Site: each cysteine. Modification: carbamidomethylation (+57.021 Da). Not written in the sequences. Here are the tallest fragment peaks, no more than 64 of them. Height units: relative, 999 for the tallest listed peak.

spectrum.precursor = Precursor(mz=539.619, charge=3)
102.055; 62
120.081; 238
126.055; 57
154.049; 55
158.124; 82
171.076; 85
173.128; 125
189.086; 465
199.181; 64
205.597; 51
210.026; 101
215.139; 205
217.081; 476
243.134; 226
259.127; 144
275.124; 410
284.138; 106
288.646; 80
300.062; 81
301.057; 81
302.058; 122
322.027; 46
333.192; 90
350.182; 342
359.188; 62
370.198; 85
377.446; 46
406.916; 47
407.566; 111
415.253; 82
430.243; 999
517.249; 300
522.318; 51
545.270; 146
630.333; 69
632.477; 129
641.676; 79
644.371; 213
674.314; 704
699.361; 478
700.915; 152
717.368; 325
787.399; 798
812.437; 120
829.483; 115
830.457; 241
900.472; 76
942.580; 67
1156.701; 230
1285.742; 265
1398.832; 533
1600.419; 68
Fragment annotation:
102.055 → immonium E
215.139 → internal LE-CO
243.134 → internal LE
259.127 → b4++
275.124 → b2+
284.138 → internal PW
333.192 → y2+
350.182 → b6-H2O++
359.188 → b6++
370.198 → b3-H2O+
430.243 → y3+
517.249 → b4+
545.270 → y4+
630.333 → b5+
674.314 → y5+
699.361 → b6-H2O+
717.368 → b6+
787.399 → y6+
812.437 → b7-H2O+
830.457 → b7+
900.472 → y7+
ID: HHLELSLLEDPWK 99%
Modifications: none
Calculated monoisotopic mass: 1615.8358 Da
Protein match: GTPase Era, mitochondrial (ERAL1, O75616)
Residues: 180-192
Measured neutral mass: 1615.835 Da
Residues the ladder does not order: L3-E4, W12-K13

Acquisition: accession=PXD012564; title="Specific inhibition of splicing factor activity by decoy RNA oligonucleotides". The sample was obtained from Homo sapiens. Recorded for this sample: strain: HEK293; material: nuclear extract; extract: biotinylated RNA oligonucleotide pull-down. Digestion: trypsin. Note that the instrument was Q Exactive. Fragment peaks have been charge-reduced to 1+ wherever their charge could be determined.